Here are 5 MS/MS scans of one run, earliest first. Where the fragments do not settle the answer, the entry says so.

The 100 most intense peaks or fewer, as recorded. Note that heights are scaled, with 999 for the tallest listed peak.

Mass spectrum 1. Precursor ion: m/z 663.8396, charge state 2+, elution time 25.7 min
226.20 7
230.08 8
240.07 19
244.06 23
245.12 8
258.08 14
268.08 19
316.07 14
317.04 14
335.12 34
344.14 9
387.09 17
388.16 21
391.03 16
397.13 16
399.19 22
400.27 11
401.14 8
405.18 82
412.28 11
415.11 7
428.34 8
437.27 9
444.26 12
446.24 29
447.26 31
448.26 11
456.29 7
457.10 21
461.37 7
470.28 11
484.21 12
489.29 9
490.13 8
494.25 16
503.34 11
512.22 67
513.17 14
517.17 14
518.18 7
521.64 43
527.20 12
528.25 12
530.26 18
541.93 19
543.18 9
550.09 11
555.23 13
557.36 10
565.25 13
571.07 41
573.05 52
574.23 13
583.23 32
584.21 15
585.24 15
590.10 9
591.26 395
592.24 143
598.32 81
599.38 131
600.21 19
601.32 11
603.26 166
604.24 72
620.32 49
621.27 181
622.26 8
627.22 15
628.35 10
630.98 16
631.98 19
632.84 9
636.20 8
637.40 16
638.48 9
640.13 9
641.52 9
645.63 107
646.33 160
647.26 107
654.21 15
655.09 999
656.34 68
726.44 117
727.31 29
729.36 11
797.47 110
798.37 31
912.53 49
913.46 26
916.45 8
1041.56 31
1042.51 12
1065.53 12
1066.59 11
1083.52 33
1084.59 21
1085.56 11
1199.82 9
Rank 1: EGVEDAAGPTRPK
Match confidence: 0.99
Matched intensity: 51%
Order not fixed by the main ion series: A7-G8, P9-R11
Peaks accounted for:
mz,ion
244.06,y2
399.19,y8++
512.22,b5-H2O
513.17,b5-H2O iso1
571.07,y11++
583.23,b6-H2O
584.21,b6-H2O iso1
591.26,b12++
598.32,y5
599.38,y12++
655.09,precursor-H2O++
726.44,y7
727.31,y7 iso1
797.47,y8
912.53,y9
913.46,y9 iso1
1041.56,y10
1042.51,y10 iso1
1083.52,b11
1084.59,b11 iso1

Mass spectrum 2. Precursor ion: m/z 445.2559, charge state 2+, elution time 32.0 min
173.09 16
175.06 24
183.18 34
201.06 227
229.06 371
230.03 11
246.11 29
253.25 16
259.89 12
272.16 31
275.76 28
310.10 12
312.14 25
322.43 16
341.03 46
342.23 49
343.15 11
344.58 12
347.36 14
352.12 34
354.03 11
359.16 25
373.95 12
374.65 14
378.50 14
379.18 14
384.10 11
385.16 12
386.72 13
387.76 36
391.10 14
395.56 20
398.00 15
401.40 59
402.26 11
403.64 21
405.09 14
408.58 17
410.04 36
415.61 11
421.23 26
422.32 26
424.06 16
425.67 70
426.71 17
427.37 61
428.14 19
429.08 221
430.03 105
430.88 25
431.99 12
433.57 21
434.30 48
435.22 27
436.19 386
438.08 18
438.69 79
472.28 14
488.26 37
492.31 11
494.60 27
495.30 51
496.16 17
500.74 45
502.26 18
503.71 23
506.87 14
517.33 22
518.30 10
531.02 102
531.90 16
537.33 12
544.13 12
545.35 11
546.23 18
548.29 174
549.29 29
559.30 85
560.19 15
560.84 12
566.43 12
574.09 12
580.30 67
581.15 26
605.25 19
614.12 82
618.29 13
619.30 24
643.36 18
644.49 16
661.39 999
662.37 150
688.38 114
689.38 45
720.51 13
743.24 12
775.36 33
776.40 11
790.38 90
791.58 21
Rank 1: VEINSSIK
Match confidence: 0.99
Matched intensity: 49%
Order not fixed by the main ion series: S5-K8
Peaks accounted for:
mz,ion
201.06,a2
229.06,b2
342.23,b3
434.30,y4
436.19,precursor-H2O++
548.29,y5
549.29,y5 iso1
661.39,y6
662.37,y6 iso1
790.38,y7

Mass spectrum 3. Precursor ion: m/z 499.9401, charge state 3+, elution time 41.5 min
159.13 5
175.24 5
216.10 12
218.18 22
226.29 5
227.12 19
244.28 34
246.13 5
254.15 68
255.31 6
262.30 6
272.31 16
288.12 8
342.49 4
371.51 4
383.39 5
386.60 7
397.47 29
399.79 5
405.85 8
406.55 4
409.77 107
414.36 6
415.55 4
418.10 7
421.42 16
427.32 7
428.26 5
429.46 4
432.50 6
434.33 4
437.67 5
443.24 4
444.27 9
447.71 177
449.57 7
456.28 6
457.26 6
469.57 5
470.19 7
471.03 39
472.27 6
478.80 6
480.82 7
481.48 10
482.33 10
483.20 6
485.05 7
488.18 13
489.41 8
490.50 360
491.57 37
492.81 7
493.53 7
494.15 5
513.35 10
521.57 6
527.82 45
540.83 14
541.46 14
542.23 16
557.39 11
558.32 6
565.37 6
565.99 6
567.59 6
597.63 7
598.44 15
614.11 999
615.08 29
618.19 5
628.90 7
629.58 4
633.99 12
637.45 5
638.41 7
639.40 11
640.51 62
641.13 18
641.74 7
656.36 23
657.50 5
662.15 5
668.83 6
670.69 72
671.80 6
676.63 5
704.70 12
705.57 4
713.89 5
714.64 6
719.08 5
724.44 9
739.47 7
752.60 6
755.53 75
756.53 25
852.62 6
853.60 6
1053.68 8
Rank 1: ASIPNADDVVAAARK
Match confidence: 0.60
Also possible: another sequence or form (prob. 0.40)
Peaks accounted for:
mz,ion
244.28,a3
254.15,b3-H2O
409.77,y12+++
447.71,y13+++
614.11,y12++
670.69,y13++

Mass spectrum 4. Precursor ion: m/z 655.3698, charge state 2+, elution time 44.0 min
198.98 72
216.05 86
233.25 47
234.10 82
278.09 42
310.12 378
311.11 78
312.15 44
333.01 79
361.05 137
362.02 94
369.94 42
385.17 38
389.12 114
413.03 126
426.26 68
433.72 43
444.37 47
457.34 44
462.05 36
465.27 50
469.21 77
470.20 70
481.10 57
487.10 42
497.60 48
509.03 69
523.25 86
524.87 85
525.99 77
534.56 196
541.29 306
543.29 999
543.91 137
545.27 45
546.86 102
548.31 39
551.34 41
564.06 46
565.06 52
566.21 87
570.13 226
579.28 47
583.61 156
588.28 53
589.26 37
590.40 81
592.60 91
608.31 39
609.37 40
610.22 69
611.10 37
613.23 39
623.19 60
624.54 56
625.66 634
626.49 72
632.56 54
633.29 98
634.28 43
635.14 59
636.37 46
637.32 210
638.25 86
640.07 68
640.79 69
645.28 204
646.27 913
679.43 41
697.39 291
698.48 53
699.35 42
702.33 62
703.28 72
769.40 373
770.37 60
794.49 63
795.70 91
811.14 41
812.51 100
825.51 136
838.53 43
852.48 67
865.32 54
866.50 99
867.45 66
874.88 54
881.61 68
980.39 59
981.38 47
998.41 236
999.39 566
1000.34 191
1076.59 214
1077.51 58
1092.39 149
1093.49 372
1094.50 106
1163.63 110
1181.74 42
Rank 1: (pyro)-QLPYQRPPLSK
Match confidence: 0.99
Matched intensity: 35%
From protein: Pyridine nucleotide-disulfide oxidoreductase (BAE27_09855, A0A1E7YLH1)
Protein's organism: Acidithiobacillus caldus
Order not fixed by the main ion series: Q1-L2, P3-Y4, P8-L9
Peaks accounted for:
mz,ion
216.05,y2-H2O
234.10,y2
426.26,y4-H2O
444.37,y4
523.25,y5-H2O
541.29,y5
543.29,y9++
613.23,b5
646.27,precursor-H2O++
679.43,y6-H2O
697.39,y6
698.48,y6 iso1
769.40,b6
770.37,b6 iso1
825.51,y7
866.50,b7
867.45,b7 iso1
1076.59,b9
1077.51,b9 iso1
1163.63,b10
1181.74,y10-NH3

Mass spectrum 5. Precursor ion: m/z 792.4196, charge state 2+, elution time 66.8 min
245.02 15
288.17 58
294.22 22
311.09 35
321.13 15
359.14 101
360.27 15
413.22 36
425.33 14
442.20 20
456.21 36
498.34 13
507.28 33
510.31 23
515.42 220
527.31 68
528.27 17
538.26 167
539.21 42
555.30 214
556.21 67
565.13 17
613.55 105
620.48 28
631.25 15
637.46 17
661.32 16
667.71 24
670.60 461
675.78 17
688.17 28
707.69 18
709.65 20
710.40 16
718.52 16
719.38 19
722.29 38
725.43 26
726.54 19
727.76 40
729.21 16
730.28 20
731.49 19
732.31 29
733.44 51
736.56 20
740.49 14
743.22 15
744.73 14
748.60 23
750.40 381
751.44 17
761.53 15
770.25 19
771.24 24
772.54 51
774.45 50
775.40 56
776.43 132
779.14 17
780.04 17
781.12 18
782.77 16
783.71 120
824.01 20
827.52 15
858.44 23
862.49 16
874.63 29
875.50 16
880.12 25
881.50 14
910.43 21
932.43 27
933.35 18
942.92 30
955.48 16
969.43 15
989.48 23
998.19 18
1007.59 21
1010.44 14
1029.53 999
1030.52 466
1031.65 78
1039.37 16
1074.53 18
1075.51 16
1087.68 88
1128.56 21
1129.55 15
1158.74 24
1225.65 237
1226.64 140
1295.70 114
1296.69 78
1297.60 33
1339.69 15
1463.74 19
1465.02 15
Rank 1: MLNPVPPIFEVDGR
Match confidence: 0.99
Matched intensity: 59%
From protein: GTP-binding protein (BAE27_11955, A0A1E7YKI9)
Protein's organism: Acidithiobacillus caldus
Order not fixed by the main ion series: M1-L2, P7-I8, F9-R14
Peaks accounted for:
mz,ion
359.14,b3
360.27,b3 iso1
456.21,b4
515.42,y9++
527.31,a5
538.26,b5-NH3
539.21,b5-NH3 iso1
555.30,b5
556.21,b5 iso1
613.55,y11++
670.60,y12++
722.29,y6
732.31,b7-NH3
783.71,precursor-H2O++
932.43,y8
933.35,y8 iso1
1029.53,y9
1030.52,y9 iso1
1128.56,y10
1129.55,y10 iso1
1225.65,y11
1226.64,y11 iso1

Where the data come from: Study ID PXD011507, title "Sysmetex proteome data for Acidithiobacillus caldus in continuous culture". The analysed material came from Acidithiobacillus caldus. Acetone-precipitated proteins dissolved in urea/thiourea, reduced with DTT, alkylated with iodoacetamide, digested with LysC then trypsin, desalted on STAGE tips; nano-LC with a 180 min gradient, Orbitrap MS/MS, positive mode, data-dependent acquisition. Conditions of this sample: strain: DSM 8584; genome: GCF_000175575.2; setting: axenic continuous culture, 38 °C; medium: Mackintosh basal salt medium with 5 mM potassium tetrathionate, pH 2.0. Digestion of the proteins employed trypsin. The mass spectrometer used was LTQ Orbitrap Elite, with CID as the fragmentation method. MS2 resolution: low (0.5 m/z tolerance).